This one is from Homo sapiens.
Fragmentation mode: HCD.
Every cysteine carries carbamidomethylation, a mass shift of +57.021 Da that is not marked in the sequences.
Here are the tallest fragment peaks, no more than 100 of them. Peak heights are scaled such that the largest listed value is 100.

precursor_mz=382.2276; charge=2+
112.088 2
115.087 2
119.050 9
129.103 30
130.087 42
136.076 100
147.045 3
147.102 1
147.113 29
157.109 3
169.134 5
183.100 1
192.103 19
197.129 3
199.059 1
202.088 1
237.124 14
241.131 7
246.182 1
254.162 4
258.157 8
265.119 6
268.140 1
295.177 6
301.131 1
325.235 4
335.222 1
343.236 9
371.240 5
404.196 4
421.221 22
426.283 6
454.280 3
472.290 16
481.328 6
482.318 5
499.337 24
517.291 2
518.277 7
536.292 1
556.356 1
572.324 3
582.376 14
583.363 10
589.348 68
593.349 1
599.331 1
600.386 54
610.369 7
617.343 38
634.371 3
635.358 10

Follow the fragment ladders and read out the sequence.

The uncharged mass of the precursor at m/z 382.2276 (2+) is 762.441 Da.

y-ion ladder, read starting at the C-terminus, from H2O plus a proton (19.018):
y1 147.113: +128.095 = K
y2 246.182: +99.069 = V
y3 343.236: +97.054 = P
y4 499.337: +156.101 = R
y5 600.386: +101.049 = T
What remains between the final y ion and the whole peptide (MH+)? 163.06 = Y

b series | from N-terminus | start H+ (1.007):
b2 265.119: +264.112 = a mass that would fit T + Y
b3 421.221: +156.102 = R
b4 518.277: +97.056 = P
b5 617.343: +99.066 = V
MH+ less water exceeds the last b ion by 128.09, corresponding to K

This spectrum was matched to YTRPVK, which has a computed mass of 762.439 Da.

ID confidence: 98%
Ion assignments: 147.11 is y1, 246.18 is y2, 343.24 is y3, 499.34 is y4, 600.39 is y5, 265.12 is b2, 421.22 is b3, 518.28 is b4, 617.34 is b5, 129.10 is y1-H2O, 130.09 is y1-NH3, 481.33 is y4-H2O, 582.38 is y5-H2O, 583.36 is y5-NH3, 404.20 is b3-NH3, 599.33 is b5-H2O, 237.12 is a2, 589.35 is a5, 169.13 is internal-PV-CO, 197.13 is internal-PV, 254.16 is internal-RP, 258.16 is internal-TR, 454.28 is internal-TRPV, 112.09 is immonium R-NH3, 136.08 is immonium Y